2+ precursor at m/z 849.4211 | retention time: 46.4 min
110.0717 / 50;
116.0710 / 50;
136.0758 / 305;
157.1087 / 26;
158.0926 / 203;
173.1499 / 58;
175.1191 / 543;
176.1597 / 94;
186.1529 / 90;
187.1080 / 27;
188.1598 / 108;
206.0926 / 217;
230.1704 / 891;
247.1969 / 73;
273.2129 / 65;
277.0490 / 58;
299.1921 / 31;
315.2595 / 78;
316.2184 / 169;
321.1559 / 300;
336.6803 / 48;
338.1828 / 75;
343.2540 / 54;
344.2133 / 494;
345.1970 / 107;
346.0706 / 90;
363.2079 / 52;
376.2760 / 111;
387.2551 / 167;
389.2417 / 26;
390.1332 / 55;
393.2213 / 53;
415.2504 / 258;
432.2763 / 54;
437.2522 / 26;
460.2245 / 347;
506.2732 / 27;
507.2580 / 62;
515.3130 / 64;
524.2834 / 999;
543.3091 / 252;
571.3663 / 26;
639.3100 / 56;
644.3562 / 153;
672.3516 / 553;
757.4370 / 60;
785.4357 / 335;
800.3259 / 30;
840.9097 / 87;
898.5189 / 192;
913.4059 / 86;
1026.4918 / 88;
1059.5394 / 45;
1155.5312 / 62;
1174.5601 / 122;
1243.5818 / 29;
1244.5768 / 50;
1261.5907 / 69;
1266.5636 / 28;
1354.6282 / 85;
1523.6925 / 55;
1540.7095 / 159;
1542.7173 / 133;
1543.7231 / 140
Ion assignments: -
Best hit: none found
Measured neutral mass: 1696.828 Da

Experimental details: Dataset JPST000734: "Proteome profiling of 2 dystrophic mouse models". Sample origin: Mus musculus. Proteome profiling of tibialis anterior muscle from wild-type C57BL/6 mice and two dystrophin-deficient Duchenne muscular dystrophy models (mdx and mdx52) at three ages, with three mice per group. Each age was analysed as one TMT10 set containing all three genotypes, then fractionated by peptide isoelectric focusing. Recorded for this sample: strain: C57BL/6 background; material: tibialis anterior muscle; health: mixed: healthy and Duchenne muscular dystrophy models; time: 80 weeks of age; multiplexed genotypes: wild type, mdx, mdx52 (3 mice each); fraction: IEF fraction 08. The peptides come from proteins digested with trypsin. The instrument in this experiment was Q Exactive; ions were fragmented by HCD.